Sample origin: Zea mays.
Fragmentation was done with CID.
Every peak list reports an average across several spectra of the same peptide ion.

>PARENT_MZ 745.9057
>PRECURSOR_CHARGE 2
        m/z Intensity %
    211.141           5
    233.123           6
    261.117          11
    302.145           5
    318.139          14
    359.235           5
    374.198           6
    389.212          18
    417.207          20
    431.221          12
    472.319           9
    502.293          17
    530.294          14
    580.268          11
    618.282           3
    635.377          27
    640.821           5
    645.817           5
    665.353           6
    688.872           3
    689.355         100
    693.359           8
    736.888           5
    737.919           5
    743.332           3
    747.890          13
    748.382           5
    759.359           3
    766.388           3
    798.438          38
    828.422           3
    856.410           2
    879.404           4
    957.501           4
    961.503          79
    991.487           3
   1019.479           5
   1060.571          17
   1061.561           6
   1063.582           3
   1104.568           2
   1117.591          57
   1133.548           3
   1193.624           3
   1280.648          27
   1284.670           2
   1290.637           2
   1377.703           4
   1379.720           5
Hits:
- LPYGVYYYLALR, near certain
Mods: none
Calculated monoisotopic mass: 1489.7969 Da
Explained intensity: 85%
Residues whose order the peaks leave open: A10-R12
Fragment assignments:
- y11++, 689.355
- y7, 961.503
- y9, 1117.591
- y6, 798.438
- y10, 1280.648
- y5, 635.377
- int PYGV, 417.207
- y8, 1060.571
- a5, 502.293
- b5, 530.294
- int PYG, 318.139
- b4, 431.221
- int PYGVY, 580.268
- int PY, 261.117
- y4, 472.319
- b6, 693.359
- int PY-CO, 233.123
- a6, 665.353
- b3, 374.198
- y8 iso1, 1061.561
- y10++, 640.821
- y3, 359.235
- p-H2O++, 736.888
- b2, 211.141
- b8, 1019.479
- y11, 1377.703
- a7, 828.422
- int PYGVYY, 743.332
- a8, 991.487
- b7, 856.410